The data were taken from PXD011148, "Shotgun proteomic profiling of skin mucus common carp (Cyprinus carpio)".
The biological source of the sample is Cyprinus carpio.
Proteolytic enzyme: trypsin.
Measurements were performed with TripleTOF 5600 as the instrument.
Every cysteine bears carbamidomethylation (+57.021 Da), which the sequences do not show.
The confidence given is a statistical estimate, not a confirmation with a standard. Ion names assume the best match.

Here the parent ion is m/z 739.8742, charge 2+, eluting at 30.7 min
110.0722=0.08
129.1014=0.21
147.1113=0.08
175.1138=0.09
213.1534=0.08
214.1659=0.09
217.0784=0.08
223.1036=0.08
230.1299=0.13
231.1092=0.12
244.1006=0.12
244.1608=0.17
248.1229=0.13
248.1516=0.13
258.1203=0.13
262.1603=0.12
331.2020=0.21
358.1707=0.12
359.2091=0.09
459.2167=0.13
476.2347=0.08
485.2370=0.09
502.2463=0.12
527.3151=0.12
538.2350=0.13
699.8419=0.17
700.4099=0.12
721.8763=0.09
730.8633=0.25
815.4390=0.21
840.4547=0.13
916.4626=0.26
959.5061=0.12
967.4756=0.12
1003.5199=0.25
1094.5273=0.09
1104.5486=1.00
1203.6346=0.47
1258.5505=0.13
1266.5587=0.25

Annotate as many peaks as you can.
y_1+ +K = 147.1113 | y_2+ +P = 244.1608 | y_7+ = 700.4099 | y_8+ +D = 815.4390 | y_9+ +T = 916.4626 | y_10+ +S = 1003.5199 | y_11+ +T = 1104.5486 | y_12+ +V = 1203.6346 | y_1-H2O+ = 129.1014 | y_5-NH3+ = 485.2370 | b_2-H2O+ = 258.1203 | b_3-NH3+ = 358.1707 | b_4-NH3+ = 459.2167 | precursor-H2O++ = 730.8633

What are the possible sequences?
QFVTSTDVVSGNPK 0.99

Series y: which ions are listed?
y1, y2, y7, y8, y9, y10, y11 and y12.

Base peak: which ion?
The annotation at m/z 1104.5486 is y_11+, which stands for the last 11 residues (TSTDVVSGNPK), charge 1+.

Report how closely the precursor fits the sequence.
Error in ppm: -5.0 (calculated m/z 739.8779).